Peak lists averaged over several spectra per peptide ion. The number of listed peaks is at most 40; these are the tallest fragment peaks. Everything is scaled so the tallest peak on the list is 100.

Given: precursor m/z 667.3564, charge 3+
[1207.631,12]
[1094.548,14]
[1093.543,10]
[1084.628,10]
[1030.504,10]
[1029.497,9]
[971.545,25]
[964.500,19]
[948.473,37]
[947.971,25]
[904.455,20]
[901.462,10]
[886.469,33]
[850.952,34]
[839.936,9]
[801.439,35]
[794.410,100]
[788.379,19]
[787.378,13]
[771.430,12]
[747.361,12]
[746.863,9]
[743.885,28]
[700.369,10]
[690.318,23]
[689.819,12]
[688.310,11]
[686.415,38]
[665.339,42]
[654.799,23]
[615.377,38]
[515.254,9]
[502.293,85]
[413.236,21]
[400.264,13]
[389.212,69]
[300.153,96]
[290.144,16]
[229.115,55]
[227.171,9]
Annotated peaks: 400.264 = y3+ | 771.430 = y6+ | 971.545 = y8+ | 1084.628 = y9+ | 700.369 = y12++ | 743.885 = y13++ | 794.410 = y14++ | 850.952 = y15++ | 886.469 = y16++ | 229.115 = b2+ | 300.153 = b3+ | 413.236 = b4+ | 1029.497 = b10+ | 904.455 = b17-H2O++ | 1030.504 = b10+ 13C
ID: DLAITSDEALSLEELPKR 99%
PTMs: none; Chemical formula: C86H146N22O32; Calculated monoisotopic mass: 1999.0474 Da; Matched intensity: 44%

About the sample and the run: Origin (species): Zea mays. Fragmented by CID.